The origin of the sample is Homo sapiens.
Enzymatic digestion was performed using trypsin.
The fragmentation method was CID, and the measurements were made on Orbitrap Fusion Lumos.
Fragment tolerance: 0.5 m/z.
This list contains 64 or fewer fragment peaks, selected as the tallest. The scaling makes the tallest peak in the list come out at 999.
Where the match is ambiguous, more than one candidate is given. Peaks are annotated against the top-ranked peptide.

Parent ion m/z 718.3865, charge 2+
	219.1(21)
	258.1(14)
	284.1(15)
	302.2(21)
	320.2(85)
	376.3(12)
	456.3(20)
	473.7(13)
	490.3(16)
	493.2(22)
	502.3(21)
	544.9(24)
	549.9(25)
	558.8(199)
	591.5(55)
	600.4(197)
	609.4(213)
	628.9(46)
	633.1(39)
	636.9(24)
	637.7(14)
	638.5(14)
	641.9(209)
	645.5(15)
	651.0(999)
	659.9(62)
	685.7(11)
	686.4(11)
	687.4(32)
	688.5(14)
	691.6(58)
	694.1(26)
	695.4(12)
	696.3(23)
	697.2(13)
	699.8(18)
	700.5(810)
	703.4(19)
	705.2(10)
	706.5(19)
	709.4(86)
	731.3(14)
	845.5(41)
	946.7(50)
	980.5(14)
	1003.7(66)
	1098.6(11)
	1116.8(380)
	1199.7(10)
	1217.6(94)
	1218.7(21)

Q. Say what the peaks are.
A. [(219.1, "y2"), (302.2, "y3-H2O"), (320.2, "y3"), (456.3, "b2"), (591.5, "y6"), (687.4, "y7-H2O"), (709.4, "p-H2O++"), (845.5, "b5"), (946.7, "b6"), (1003.7, "b7"), (1116.8, "b8"), (1217.6, "b9"), (1218.7, "b9 13C")]

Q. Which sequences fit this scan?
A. (+229.16)-IIC(+57.02)DNTGITTV
Confidence: 0.99

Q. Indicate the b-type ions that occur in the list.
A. b2, b5, b6, b7, b8 and b9.

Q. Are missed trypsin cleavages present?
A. It has none.

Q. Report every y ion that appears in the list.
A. y2, y3 and y6.